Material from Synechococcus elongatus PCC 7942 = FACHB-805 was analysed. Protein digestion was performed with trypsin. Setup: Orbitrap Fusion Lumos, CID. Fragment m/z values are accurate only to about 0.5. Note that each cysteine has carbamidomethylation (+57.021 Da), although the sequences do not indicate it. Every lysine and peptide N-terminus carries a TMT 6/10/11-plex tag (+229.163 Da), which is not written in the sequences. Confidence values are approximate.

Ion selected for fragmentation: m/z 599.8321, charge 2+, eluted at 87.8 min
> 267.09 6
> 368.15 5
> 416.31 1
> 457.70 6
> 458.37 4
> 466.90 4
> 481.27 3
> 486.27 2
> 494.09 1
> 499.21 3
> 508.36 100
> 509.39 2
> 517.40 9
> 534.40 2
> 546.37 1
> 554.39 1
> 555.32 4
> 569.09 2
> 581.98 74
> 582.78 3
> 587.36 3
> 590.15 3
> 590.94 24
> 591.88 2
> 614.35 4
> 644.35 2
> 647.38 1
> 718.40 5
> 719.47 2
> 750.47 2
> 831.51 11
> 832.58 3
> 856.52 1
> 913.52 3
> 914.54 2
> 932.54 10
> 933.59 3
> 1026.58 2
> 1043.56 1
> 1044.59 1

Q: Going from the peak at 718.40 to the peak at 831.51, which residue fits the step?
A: Difference 113.11, in line with leucine or isoleucine (L/I) (residue mass 113.08).

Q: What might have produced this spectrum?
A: DPIYLTTF
Confidence in the match: high

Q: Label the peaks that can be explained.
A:
| m/z | ion |
|---|---|
| 267.09 | y2 |
| 368.15 | y3 |
| 481.27 | y4 |
| 555.32 | b3 |
| 590.94 | parent-18^2 |
| 644.35 | y5 |
| 718.40 | b4 |
| 719.47 | b4 iso1 |
| 831.51 | b5 |
| 832.58 | b5 iso1 |
| 932.54 | b6 |
| 933.59 | b6 iso1 |

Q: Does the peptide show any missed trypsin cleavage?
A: It has none.

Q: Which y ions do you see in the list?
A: y2, y3, y4 and y5.

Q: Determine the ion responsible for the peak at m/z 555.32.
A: The peak at m/z 555.32 belongs to b3, i.e. the first 3 residues (DPI), charge 1+.

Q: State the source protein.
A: 3-octaprenyl-4hydroxybenzoate decarboxylase (Synpcc7942_2588, Q31K01), residues 308 to 315.